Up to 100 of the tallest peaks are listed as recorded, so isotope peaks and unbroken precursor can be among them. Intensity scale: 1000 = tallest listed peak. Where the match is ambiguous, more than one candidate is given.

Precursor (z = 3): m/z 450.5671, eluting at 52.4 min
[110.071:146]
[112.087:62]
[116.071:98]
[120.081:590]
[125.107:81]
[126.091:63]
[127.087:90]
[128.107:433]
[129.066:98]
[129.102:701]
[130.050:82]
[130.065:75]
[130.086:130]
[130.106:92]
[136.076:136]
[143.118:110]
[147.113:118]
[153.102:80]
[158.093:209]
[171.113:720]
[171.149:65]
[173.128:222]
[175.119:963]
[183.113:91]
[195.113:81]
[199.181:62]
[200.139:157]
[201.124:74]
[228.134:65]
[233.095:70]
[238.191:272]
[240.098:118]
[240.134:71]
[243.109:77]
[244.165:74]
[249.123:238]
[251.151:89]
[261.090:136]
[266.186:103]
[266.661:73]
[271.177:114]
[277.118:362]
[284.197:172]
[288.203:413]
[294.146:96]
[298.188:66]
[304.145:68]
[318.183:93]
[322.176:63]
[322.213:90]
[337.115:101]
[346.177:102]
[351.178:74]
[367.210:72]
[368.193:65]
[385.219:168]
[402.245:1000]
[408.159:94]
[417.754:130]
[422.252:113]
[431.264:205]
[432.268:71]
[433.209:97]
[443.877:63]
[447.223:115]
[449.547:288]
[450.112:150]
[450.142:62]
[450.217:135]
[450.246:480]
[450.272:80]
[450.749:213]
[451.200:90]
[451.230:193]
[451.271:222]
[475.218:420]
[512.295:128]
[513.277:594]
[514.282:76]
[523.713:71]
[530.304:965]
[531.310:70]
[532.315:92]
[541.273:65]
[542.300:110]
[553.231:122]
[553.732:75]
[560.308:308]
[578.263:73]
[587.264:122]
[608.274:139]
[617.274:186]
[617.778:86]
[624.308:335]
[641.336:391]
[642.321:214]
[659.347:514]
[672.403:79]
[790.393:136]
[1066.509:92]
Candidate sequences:
1) [+42.0106]-IKFEMEQNLR, secure, 99%
PTMs: acetylation on the N-terminus
Precursor mass error: -1.1 ppm
Backbone bonds with an ion: 8 of 9
Measured neutral mass: 1348.679 Da
Ions assigned: 175.119: y(1) +R, 288.203: y(2) +L, 402.245: y(3) +N, 530.304: y(4) +Q, 659.347: y(5) +E, 790.393: y(6) +M, 284.197: b(2) +[+42.0106]-IK, 431.264: b(3) +F, 560.308: b(4) +E, 346.177: b(5)(2+) +M, 158.093: y(1)-NH3, 271.177: y(2)-NH3, 385.219: y(3)-NH3, 512.295: y(4)-H2O, 513.277: y(4)-NH3, 641.336: y(5)-H2O, 642.321: y(5)-NH3, 266.186: b(2)-H2O, 542.300: b(4)-H2O, 128.107: a(1), 532.315: a(4), 200.139: int(NL-CO), 228.134: int(NL), 233.095: int(EM-CO), 243.109: int(QN), 249.123: int(FE-CO), 261.090: int(EM), 277.118: int(FE), 408.159: int(FEM), 112.087: immonium R-NH3, 120.081: immonium F, 432.268: b(3) M+1, 514.282: y(4)-NH3 M+1, 531.310: y(4) M+1

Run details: The material is from Homo sapiens. Experimental condition: clinical group: histologically normal; time: adult; material: rectum; extract: SDS-PAGE gel protein fractionation; method: gel fractionation, LTQ Orbitrap Elite; fraction: 08. The sample was digested using trypsin. Precursor fragmentation: HCD.